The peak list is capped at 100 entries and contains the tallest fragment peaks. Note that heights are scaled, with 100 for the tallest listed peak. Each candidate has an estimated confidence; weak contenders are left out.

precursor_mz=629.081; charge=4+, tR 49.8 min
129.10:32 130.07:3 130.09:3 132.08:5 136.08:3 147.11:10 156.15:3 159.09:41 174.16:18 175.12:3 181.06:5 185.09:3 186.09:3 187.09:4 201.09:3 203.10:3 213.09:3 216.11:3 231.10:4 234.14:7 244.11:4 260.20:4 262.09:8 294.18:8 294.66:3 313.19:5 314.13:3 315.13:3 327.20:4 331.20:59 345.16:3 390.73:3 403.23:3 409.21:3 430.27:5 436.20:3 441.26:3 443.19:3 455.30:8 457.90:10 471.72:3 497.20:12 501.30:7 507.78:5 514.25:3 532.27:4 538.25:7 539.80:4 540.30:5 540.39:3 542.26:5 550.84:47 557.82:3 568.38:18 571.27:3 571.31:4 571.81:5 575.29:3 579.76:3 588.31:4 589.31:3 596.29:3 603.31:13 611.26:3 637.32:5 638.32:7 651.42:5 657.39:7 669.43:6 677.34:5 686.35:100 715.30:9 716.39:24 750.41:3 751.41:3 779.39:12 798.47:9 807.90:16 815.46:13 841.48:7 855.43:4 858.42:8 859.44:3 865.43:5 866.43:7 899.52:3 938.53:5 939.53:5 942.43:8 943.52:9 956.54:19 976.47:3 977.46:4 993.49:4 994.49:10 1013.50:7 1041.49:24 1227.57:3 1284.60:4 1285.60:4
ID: KNVLITETGWPSRGDSN(+0.98)GVAVPSK
Certainty: probable
Mods: deamidation on N17
Molecular formula: C109H177N31O37
Theoretical neutral mass: 2512.2922 Da
Share of listed intensity explained: 53%
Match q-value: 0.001
Species: Candida albicans
Precursor neutral mass: 2512.295 Da
Order not fixed by the main ion series: K1-L4, P11-D15, S16-N17, G18-V19
Fragment matches: {"686.35": "y14^2", "331.20": "y3", "159.09": "imm W", "129.10": "y1-H2O", "956.54": "b9", "568.38": "b5", "807.90": "y16^2", "779.39": "y15^2", "147.11": "y1", "457.90": "y14^3", "798.47": "b7", "455.30": "b4", "858.42": "y17^2", "501.30": "y5", "234.14": "y2", "657.39": "y7", "669.43": "b6", "677.34": "y14-H2O^2", "313.19": "y3-H2O", "430.27": "y4", "571.81": "b10^2", "939.53": "b9-H2O+i", "651.42": "b6-H2O", "938.53": "b9-H2O", "244.11": "internal GW", "231.10": "internal TE", "327.20": "internal NVL", "213.09": "internal TE-H2O", "185.09": "internal PS", "130.09": "y1-NH3", "899.52": "b8", "203.10": "internal TE-CO", "216.11": "internal GW-CO", "441.26": "b8-H2O^2", "390.73": "b7-H2O^2", "345.16": "internal TGW", "540.39": "a5", "859.44": "y9"}

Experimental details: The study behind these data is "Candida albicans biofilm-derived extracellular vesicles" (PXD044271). The sample material stems from Candida albicans. Biofilm EVs (20 µg protein) lysed in SDS with sonication, TCA precipitated, SP3 bead cleanup, DTT/IAA, Trypsin/Lys-C digestion; nanoLC (PepMap C18) coupled to Q Exactive, data-dependent MS/MS, Mascot search against Swiss-Prot Fungi. Experimental condition: strain: SC5314; material: biofilm-derived extracellular vesicles; medium: RPMI 1640 with HEPES; time: 48 h biofilm growth. The digestion used trypsin. The mass spectrometer used for acquisition was Q Exactive HF.